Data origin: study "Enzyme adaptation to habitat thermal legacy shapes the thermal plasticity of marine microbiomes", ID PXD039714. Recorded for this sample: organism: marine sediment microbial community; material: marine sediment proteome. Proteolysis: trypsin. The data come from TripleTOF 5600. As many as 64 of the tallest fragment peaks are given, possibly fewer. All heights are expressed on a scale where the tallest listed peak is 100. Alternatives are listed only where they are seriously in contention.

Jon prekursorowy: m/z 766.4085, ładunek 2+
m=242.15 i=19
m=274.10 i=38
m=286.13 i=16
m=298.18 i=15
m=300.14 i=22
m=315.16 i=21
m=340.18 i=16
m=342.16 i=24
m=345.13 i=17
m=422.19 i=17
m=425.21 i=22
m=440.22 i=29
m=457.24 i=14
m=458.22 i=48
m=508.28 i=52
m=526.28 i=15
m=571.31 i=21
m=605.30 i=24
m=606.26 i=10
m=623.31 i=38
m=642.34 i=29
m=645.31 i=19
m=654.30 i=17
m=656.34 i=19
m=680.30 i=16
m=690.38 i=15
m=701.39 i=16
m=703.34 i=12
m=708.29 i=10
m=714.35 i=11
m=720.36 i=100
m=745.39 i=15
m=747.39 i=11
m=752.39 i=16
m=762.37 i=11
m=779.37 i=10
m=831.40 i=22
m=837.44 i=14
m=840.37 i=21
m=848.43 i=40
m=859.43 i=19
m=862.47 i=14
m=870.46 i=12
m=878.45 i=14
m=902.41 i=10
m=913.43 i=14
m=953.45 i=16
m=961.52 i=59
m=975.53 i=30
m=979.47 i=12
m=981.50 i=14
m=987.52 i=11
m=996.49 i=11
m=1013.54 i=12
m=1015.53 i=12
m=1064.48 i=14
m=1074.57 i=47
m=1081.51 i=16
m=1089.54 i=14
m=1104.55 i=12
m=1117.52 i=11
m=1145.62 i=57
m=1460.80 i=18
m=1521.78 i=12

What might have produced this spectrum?
TGDIALIQPDGYIR [0.99]

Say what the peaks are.
  508.28 y_4
  623.31 y_5
  720.36 y_6
  848.43 y_7
  961.52 y_8
  1074.57 y_9
  1145.62 y_10
  274.10 b_3
  458.22 b_5
  571.31 b_6
  605.30 y_5-H2O
  703.34 y_6-NH3
  831.40 y_7-NH3
  440.22 b_5-H2O

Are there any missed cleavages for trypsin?
Zero.